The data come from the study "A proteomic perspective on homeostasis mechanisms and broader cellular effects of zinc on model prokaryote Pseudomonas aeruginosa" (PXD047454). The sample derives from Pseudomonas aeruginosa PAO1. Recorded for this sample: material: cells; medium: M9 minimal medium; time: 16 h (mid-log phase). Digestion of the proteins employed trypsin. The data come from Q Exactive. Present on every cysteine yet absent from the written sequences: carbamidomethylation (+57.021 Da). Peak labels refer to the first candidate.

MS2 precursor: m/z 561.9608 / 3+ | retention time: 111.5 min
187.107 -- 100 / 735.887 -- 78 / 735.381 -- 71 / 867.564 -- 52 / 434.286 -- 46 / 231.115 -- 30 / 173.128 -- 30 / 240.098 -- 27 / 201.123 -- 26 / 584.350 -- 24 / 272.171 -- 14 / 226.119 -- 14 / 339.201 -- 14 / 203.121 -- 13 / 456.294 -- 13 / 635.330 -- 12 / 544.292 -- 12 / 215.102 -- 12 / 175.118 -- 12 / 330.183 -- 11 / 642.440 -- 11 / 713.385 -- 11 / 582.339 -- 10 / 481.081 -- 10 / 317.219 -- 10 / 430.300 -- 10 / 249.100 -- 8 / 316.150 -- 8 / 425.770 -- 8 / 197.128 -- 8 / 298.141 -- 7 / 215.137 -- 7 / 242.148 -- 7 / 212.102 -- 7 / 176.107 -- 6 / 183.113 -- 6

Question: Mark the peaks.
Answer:
mz,ion
175.118,y1 +R
272.171,y2 +P
456.294,y4 +AL
584.350,y5 +Q
713.385,y6 +E
635.330,y11++
735.381,y13++ +TV
215.102,b2 +DV
316.150,b3 +T
298.141,b3-H2O
187.107,a2
735.887,y13++ isotope

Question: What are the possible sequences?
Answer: {"DVTVGRDDLEQALPR": "99%"}

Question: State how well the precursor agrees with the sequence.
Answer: By calculation the m/z is 561.9602, which means an error of +1.1 ppm.

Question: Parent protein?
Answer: tRNA pseudouridine synthase B (truB, P72154), residues 100 to 114.

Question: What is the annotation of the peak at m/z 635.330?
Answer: What appears at m/z 635.330 is y11++, namely the last 11 residues (GRDDLEQALPR), charge 2+.

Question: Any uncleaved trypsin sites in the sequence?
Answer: Total missed: 1 (after R6).